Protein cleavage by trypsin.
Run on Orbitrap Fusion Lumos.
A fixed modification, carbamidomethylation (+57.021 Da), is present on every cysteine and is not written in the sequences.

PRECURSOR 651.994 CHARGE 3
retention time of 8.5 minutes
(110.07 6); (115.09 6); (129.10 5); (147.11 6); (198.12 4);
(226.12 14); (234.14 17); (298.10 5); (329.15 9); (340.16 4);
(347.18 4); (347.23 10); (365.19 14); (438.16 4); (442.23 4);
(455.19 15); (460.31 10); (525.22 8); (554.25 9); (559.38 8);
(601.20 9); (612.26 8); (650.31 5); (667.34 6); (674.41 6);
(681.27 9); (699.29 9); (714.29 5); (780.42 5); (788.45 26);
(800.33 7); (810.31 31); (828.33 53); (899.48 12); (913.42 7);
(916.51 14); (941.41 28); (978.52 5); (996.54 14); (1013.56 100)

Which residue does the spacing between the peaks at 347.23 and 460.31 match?
For a gap of 113.08, the match is leucine or isoleucine (L/I), with residue mass 113.08.

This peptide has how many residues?
Residues: 17.

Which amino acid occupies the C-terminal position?
K = lysine.

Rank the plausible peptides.
NLHCSSELPQNDVLLSK
Posterior probability: 99%

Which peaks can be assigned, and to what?
  110.07 imm H
  129.10 y1-H2O
  147.11 y1
  198.12 internal PQ-CO
  226.12 internal PQ
  234.14 y2
  298.10 internal HC
  329.15 internal NDV
  340.16 internal PQN
  347.18 b3-H2O
  347.23 y3
  365.19 b3
  442.23 internal NDVL
  455.19 internal PQND
  460.31 y4
  525.22 b4
  554.25 internal PQNDV
  559.38 y5
  612.26 b5
  667.34 internal PQNDVL
  674.41 y6
  681.27 b6-H2O
  699.29 b6
  788.45 y7
  800.33 a7
  810.31 b7-H2O
  828.33 b7
  899.48 y8-NH3
  913.42 a8
  916.51 y8
  941.41 b8
  996.54 y9-NH3
  1013.56 y9

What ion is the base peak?
m/z 1013.56 = y9; the last 9 residues (PQNDVLLSK), charge 1+.

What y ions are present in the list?
y1, y2, y3, y4, y5, y6, y7, y8 and y9.